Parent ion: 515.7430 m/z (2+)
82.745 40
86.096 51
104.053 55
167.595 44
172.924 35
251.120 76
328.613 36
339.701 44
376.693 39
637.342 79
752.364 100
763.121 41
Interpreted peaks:
ion	m/z
y(5)	637.342
y(6) +D	752.364
y(6)++	376.693
a(2)	251.120
imm(M)	104.053
Candidate: MFDGYNKR [highly likely]
Modifications: none
Formula: C45H67N13O13S
Error: +1.2 ppm
Share of listed intensity explained: 55%
Backbone bonds with an ion: 2 of 7
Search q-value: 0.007

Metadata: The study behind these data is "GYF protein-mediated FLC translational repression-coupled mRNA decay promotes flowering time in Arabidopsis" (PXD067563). Organism of origin: Arabidopsis thaliana. The sample: material: seedlings; time: 1 week old; genotype: wild type; treatment: GFP-Trap pull-down; extract: GFP-Trap immunoprecipitate, on-bead digest. The peptides come from proteins digested with trypsin. The instrument in this experiment was Orbitrap Eclipse; ions were fragmented by HCD.